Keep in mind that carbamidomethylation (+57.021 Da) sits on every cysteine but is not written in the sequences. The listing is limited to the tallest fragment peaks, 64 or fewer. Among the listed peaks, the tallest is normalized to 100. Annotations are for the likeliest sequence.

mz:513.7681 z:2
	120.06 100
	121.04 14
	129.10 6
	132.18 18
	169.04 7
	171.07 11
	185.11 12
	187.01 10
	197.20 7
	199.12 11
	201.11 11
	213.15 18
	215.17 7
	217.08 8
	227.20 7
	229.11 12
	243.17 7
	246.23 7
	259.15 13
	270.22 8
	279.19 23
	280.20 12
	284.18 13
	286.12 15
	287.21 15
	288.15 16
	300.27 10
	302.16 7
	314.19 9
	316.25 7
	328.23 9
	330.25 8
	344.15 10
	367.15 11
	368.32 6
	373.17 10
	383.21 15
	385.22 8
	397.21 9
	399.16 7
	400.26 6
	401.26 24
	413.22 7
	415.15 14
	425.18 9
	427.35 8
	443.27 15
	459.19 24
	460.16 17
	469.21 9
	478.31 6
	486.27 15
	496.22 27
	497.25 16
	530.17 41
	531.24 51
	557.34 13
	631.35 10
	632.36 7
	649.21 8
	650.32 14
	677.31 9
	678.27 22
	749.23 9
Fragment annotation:
F immonium 120.06
y(1) 132.18
a(2) 259.15
y(2) 279.19
b(2) 287.21
a(3) 316.25
b(3) 344.15
b(4) 459.19
y(4) 497.25
b(5) 530.17
b(6) 677.31
First choice: [Delta:H(2)C(2)]-LFGDAFAFI
Confidence in the match: strong, 90%
Calculated monoisotopic mass: 1025.5222 Da
Precursor mass error: -0.6 ppm
Bonds covered: 7 of 8
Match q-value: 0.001
Neutral mass: 1025.522 Da
Residues whose order the peaks leave open: L1-F2

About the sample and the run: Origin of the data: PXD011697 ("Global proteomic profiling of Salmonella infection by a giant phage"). Enzymatic digestion was performed using trypsin. These spectra were measured on Orbitrap Fusion Lumos. The fragment scans are low resolution (about ±0.5 m/z).